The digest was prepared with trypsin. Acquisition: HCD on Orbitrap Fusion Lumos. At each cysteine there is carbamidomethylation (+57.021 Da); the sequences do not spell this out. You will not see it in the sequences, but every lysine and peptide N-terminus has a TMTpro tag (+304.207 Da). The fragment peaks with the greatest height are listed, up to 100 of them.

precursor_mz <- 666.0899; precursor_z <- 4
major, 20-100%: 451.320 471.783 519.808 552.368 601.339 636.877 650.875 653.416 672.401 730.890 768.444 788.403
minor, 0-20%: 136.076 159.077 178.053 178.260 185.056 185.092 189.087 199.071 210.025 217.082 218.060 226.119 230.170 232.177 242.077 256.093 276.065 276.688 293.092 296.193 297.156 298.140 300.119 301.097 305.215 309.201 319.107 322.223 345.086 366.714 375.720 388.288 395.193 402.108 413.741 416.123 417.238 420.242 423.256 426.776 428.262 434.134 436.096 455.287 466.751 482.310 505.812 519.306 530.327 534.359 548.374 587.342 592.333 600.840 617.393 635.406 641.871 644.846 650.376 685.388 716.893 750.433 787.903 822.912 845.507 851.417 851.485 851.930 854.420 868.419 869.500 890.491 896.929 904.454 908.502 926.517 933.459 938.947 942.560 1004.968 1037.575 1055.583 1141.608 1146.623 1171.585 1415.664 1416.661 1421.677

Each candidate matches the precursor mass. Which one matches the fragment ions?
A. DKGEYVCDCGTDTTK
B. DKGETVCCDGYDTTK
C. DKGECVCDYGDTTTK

A fits best.

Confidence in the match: 99%
Assignments: 136.076 is imm. Y | 159.077 is int GT | 189.087 is int TD-CO | 199.071 is int TD-H2O | 217.082 is int TD | 218.060 is int CG | 276.065 is int CD | 276.688 is y2++ | 301.097 is int CGT-H2O | 305.215 is intact tag | 319.107 is int CGT | 375.720 is y4-H2O++ | 420.242 is b1+ | 426.776 is b2++ | 434.134 is int DCGT | 436.096 is int CDC | 451.320 is y1+ | 455.287 is b3++ | 519.808 is b4++ | 534.359 is y2-H2O+ | 552.368 is y2+ | 592.333 is b5-H2O++ | 601.339 is b5++ | 635.406 is y3-H2O+ | 641.871 is b6-H2O++ | 650.875 is b6++ | 653.416 is y3+ | 730.890 is b7++ | 750.433 is y4-H2O+ | 768.444 is y4+ | 788.403 is b8++ | 851.485 is y5-H2O+ | 868.419 is b9++ | 869.500 is y5+ | 896.929 is b10++ | 908.502 is y6-H2O+ | 926.517 is y6+ | 938.947 is b11-NH3++ | 1004.968 is b12++